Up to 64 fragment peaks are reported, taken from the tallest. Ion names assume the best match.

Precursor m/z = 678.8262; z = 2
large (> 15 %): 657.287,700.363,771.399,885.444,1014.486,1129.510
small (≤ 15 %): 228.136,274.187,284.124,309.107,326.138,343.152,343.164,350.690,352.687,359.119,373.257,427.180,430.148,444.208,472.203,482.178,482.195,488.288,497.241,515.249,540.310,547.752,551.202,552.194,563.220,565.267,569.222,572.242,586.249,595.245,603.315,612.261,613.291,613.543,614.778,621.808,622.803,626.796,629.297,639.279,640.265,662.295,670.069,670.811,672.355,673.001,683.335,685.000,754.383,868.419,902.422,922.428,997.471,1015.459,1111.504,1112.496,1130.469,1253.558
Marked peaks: 274.187 = y2 | 373.257 = y3 | 488.288 = y4 | 603.315 = y5 | 700.363 = y6 | 350.690 = y6 2+ | 771.399 = y7 | 885.444 = y8 | 1014.486 = y9 | 1129.510 = y10 | 565.267 = y10 2+ | 621.808 = y11 2+ | 228.136 = b2 | 343.164 = b3 | 472.203 = b4 | 586.249 = b5 | 657.287 = b6 | 683.335 = y6-NH3 | 754.383 = y7-NH3 | 868.419 = y8-NH3 | 997.471 = y9-NH3 | 1111.504 = y10-H2O | 1112.496 = y10-NH3 | 613.291 = y11-NH3 2+ | 326.138 = b3-NH3 | 569.222 = b5-NH3 | 639.279 = b6-H2O | 640.265 = b6-NH3 | 444.208 = a4 | 284.124 = APD internal | 359.119 = DEN internal
Top candidate: NIDENAPDDVVR, high, 99%
Modified residues: none | Elemental formula: C55H89N17O23 | Monoisotopic mass: 1355.6317 Da | Mass error: +4.5 ppm | Explained intensity: 83% | Cleavages seen: 10 of 11 | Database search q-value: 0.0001 | Residues whose order the peaks leave open: V11-R12

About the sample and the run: The sample comes from Adineta vaga. Experimental condition: material: whole animal soluble protein extract. The protein sample was treated with trypsin for digestion. Instrument | timsTOF Pro.